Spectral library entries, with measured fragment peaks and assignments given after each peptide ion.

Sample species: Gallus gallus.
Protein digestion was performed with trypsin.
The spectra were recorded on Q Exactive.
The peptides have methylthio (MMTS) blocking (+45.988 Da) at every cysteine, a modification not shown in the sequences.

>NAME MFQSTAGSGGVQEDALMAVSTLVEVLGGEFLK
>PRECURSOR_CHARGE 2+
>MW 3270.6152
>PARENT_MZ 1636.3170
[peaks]
(2606.207,98)
(2248.092,117)
(2121.043,143)
(1992.032,109)
(1877.025,145) y18
(1805.977,228) y17
(1692.928,458) y16
(1561.890,509) y15
(1490.852,470) y14
(1391.778,999) y13
(1304.760,183) y12
(1203.693,187) y11
(1151.506,71) b12
(1116.491,77)
(1090.618,365) y10
(1005.442,75) b11-18
(991.546,517) y9
(987.431,64)
(862.506,350) y8
(792.333,51) b8-18
(763.436,589) y7
(730.307,82)
(666.281,74) b6
(650.352,710) y6
(648.283,89) b6-18
(630.264,81)
(593.321,258) y5
(577.244,86) b5-18
(567.270,34)
(559.234,66)
(536.310,53) y4
(530.279,48)
(520.219,36)
(504.243,68)
(500.209,34)
(494.210,51) b4
(478.211,43)
(476.255,31)
(449.188,40)
(433.193,36)
(407.212,387)
(391.161,68) int. GGEF
(373.136,41) int. QED
(371.158,36)
(363.167,58) int. FQS
(353.149,27)
(340.163,29)
(299.136,71)
(281.123,41)
(279.115,92) b2
(276.134,152) int. FQ
(260.196,84) y2
(251.126,135) a2
(244.093,44) int. GGE
(242.113,42)
(216.097,57) int. QS
(147.113,72) y1
(129.102,53) y1-18
(120.081,124) imm F
(104.053,43) imm M
(101.072,158) imm Q
P(correct): 0.99

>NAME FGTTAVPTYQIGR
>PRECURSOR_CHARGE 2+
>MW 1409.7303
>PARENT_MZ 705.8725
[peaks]
(1168.529,116)
(1140.572,76)
(1105.596,63) y10
(1004.557,105) y9
(991.477,99)
(969.423,43)
(965.522,52)
(933.516,176) y8
(911.398,112)
(834.448,999) y7
(765.437,119)
(762.404,70)
(735.356,51)
(720.367,92) y6-17
(656.843,54)
(649.325,70)
(633.301,170)
(611.365,50)
(599.325,101)
(548.281,57)
(541.273,48)
(522.284,44)
(505.194,34)
(496.242,62)
(478.245,40)
(460.221,108) b5-18
(442.227,87)
(432.226,32)
(420.221,50)
(417.730,39) y7(2+)
(411.279,103)
(409.201,196)
(389.185,47) b4-18
(383.272,34)
(371.191,113)
(361.201,22)
(355.203,35)
(354.712,24)
(353.220,46)
(345.195,34)
(337.190,26)
(335.158,46)
(327.203,90)
(322.214,31)
(318.127,95)
(313.151,63)
(309.193,30)
(298.210,341)
(296.111,185)
(292.129,22)
(290.134,174)
(288.136,59) b3-18
(284.198,41)
(272.173,211)
(262.140,68)
(260.168,31)
(258.146,26)
(256.131,51)
(253.161,76)
(244.128,58)
(242.121,180)
(240.135,24)
(227.141,68)
(224.103,56)
(219.111,110)
(217.111,43)
(216.120,96)
(213.157,32)
(212.104,29)
(205.094,51) b2
(204.107,111)
(201.122,72)
(199.125,120)
(197.119,50)
(191.112,96)
(187.101,84)
(185.132,322)
(183.113,31)
(177.102,27) a2
(175.119,200) y1
(173.108,97)
(171.109,118)
(169.097,52)
(159.085,166)
(157.112,104)
(155.086,168)
(147.111,171)
(143.102,97)
(136.076,100) imm Y
(133.061,45)
(130.080,92)
(129.099,282)
(127.087,46)
(120.081,483) imm F
(115.086,69)
(113.109,22)
(110.072,206)
(104.053,111)
(102.053,43)
(101.071,92) imm Q
P(correct): 0.99

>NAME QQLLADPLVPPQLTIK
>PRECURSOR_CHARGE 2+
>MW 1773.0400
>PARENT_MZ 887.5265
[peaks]
(1291.760,58) y12
(1220.710,50) y11
(1173.626,148)
(1148.467,27)
(1124.493,59)
(1105.701,276) y10
(975.510,45)
(895.559,45) y8
(844.449,34)
(796.493,999) y7
(778.482,39) y7-18
(745.397,59)
(699.437,43) y6
(668.389,30)
(651.343,116) b6-18
(537.304,103) b5-17
(519.292,44)
(466.268,83) b4-17
(436.257,45) int. PPQL
(398.169,25)
(370.209,113) b3
(361.246,19) y3
(353.182,207) b3-17
(325.186,75)
(323.173,39) int. PPQ
(300.157,31) int. LAD
(287.136,20)
(283.144,22)
(263.122,28)
(260.197,26) y2
(257.125,125) b2
(254.149,29)
(249.075,12)
(240.098,82) b2-17
(234.122,14)
(229.118,18)
(227.152,46)
(221.078,20)
(213.114,54)
(211.141,65)
(205.096,19)
(201.117,56)
(197.129,16) int. VP
(187.120,34)
(185.123,43)
(183.137,71)
(177.102,33)
(175.119,63)
(173.129,13)
(171.100,30)
(169.112,45)
(159.085,60)
(157.118,22)
(155.081,14)
(147.115,35) y1
(141.066,13)
(136.076,82)
(131.119,12)
(130.081,42)
(129.087,91)
(120.081,117)
(110.072,77)
(104.053,15)
(101.071,70) a1
P(correct): 0.99